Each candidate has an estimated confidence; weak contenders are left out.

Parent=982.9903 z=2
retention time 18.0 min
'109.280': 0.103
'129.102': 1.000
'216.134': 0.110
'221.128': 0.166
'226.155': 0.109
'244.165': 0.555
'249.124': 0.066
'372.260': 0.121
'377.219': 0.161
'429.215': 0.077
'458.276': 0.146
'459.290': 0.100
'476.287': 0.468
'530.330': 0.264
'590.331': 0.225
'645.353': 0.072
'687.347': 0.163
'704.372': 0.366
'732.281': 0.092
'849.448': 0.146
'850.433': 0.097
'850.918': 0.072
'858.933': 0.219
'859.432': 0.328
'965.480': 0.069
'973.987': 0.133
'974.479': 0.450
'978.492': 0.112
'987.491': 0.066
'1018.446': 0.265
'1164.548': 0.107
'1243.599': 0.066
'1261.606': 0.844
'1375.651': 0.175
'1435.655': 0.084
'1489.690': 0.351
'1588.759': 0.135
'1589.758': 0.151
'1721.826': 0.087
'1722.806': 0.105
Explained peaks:
244.17: y2 +PK
372.26: y3 +K
459.29: y4 +S
530.33: y5 +A
645.35: y6 +D
849.45: y8 +GF
978.49: y9 +E
1164.55: y11 +GE
1261.61: y12 +P
1375.65: y13 +N
1489.69: y14 +N
1588.76: y15 +V
858.93: y16^2+ +K
249.12: b2 +TF
377.22: b3 +K
476.29: b4 +V
590.33: b5 +N
704.37: b6 +N
987.49: b9 +PGE
1435.66: b13
1721.83: b16 +ASK
129.10: y1-H2O
226.16: y2-H2O
1243.60: y12-H2O
458.28: b4-H2O
687.35: b6-NH3
221.13: a2
973.99: precursor-H2O^2+
974.48: precursor-NH3^2+
216.13: SK internal
859.43: y16^2+ 13C
1589.76: y15 13C
Suggested sequence: TFKVNNPGEEGFDASKPK
Estimated confidence: secure, 99%
Theoretical neutral mass: 1963.9640 Da
Protein match: Leucine--tRNA ligase (leuS, B2UM29)
Location: 26-43
Species: Akkermansia muciniphila
Precursor neutral mass: 1963.966 Da
Order taken from the database: T1-F2, G8-E9, G11-F12, P17-K18

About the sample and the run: The sample was taken from Akkermansia muciniphila ATCC BAA-835. Experimental condition: strain: MucT (ATCC BAA-835); material: cells; medium: basal medium; treatment: vehicle control; time: 12 h. The proteins were cleaved with trypsin. Run on Orbitrap Exploris 480, fragmented with HCD.